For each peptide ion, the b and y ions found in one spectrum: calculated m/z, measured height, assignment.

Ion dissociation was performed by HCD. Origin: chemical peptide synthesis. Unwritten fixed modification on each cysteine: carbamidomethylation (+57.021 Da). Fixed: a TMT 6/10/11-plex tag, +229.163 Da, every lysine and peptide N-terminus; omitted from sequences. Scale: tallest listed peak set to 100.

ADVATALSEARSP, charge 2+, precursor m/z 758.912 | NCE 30
416.234 3 b2
430.241 3 y4
657.864 3 b11++
687.387 1 b5
701.380 1 b12++
759.400 100 y7
1101.590 1 y11

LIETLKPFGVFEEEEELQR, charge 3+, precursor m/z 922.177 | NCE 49
175.119 52 y1
303.178 8 y2
343.254 100 b1
416.262 20 y3
456.338 40 b2
545.304 13 y4
578.889 19 b6++
585.381 59 b3
674.347 9 y5
686.429 34 b4
700.950 3 b8++
729.460 11 b9++
778.994 4 b10++
799.513 12 b5
803.389 7 y6
932.432 7 y7
1061.475 3 y8
1208.543 3 y9
1307.611 2 y10
1364.633 2 y11
1608.754 5 y13

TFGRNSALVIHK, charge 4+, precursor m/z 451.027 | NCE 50
257.171 23 y2++
331.218 27 b1
346.208 20 b4++
376.276 100 y1
403.230 16 b5++
446.746 34 b6++
478.286 12 b2
482.264 22 b7++
513.335 32 y2
535.308 16 b3
538.806 8 b8++
626.419 3 y3
691.409 3 b4
892.484 15 b6
963.521 9 b7
1076.605 3 b8

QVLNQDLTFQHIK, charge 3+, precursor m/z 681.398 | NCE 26
120.081 12 imm F
313.713 55 y3++
376.276 99 y1
377.742 9 y4++
451.276 32 y5++
457.297 8 b2
489.360 79 y2
501.800 31 y6++
558.342 77 y7++
570.381 21 b3
626.419 100 y3
684.424 10 b4
754.477 32 y4
777.417 100 b11++
833.959 65 b12++
842.983 12 y12++
901.546 27 y5
927.510 75 b6
1002.593 20 y6
1040.594 24 b7
1141.641 34 b8
1288.710 11 b9
1416.768 42 b10

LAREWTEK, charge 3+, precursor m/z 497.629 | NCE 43
285.700 33 b3++
343.254 43 b1
350.221 12 b4++
376.276 100 y1
414.291 35 b2
443.261 6 b5++
505.318 75 y2
539.298 5 y6++
558.306 13 b7++
574.817 15 y7++
606.366 83 y3
792.445 24 y4
921.488 9 y5